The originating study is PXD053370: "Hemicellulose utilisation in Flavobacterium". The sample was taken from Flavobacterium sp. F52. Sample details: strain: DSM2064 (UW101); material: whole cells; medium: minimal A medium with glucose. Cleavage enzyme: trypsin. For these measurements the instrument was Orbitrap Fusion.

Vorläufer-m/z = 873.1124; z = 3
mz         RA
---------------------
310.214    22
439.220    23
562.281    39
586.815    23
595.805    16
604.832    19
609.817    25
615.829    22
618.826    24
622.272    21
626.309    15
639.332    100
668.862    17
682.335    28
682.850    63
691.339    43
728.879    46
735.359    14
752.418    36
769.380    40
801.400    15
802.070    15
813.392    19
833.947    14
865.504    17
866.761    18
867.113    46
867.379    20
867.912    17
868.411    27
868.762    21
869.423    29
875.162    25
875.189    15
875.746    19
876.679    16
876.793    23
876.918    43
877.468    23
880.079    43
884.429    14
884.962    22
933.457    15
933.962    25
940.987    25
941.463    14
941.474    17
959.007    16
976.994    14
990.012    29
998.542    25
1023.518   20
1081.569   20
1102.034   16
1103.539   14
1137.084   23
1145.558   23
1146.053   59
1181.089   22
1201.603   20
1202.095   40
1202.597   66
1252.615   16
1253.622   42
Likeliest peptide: ITLSSYKENSLQGDSELISLYEK (99%)
PTMs: none | Elemental formula: C115H185N27O42 | Share of listed intensity explained: 54% | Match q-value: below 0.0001
Explained peaks:
mz,ion
310.214,b3-18
439.220,y3
562.281,b10^2
609.817,b11-18^2
618.826,b11^2
639.332,y5
682.335,y12-18^2
682.850,b12^2
691.339,y12^2
752.418,y6
865.504,y7
867.113,p-18^3
867.912,b16-18^2
868.411,b16-17^2
876.918,b16^2
933.457,b17^2
933.962,b17^2 13C
976.994,y17^2
990.012,b18^2
1081.569,y9
1102.034,y19^2
1145.558,y20^2
1146.053,y20^2 13C
1202.095,y21^2
1202.597,y21^2 13C
1252.615,y22^2
1253.622,y11